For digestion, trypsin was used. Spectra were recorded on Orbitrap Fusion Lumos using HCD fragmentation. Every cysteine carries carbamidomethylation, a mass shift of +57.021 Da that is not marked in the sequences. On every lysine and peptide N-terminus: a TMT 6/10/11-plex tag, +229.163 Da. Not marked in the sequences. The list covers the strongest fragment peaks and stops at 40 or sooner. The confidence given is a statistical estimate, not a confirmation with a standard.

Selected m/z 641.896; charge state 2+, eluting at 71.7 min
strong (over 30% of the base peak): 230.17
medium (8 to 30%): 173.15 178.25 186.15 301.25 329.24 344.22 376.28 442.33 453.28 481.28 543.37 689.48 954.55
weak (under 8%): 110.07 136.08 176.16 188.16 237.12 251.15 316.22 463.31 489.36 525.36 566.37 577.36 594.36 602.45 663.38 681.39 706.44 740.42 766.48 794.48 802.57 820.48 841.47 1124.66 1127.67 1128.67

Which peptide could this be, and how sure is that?
VLTYNSK (confident)

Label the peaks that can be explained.
whole tag 230.17
b1+ 329.24
a1+ 301.25
y1+ 376.28
b2+ 442.33
b3+ 543.37
y6+ 954.55
y2+ 463.31
y5+ 841.47
y4+ 740.42
y3+ 577.36
immonium Y 136.08
b4+ 706.44
b5+ 820.48
b3-H2O+ 525.36

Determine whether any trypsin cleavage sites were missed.
There are none.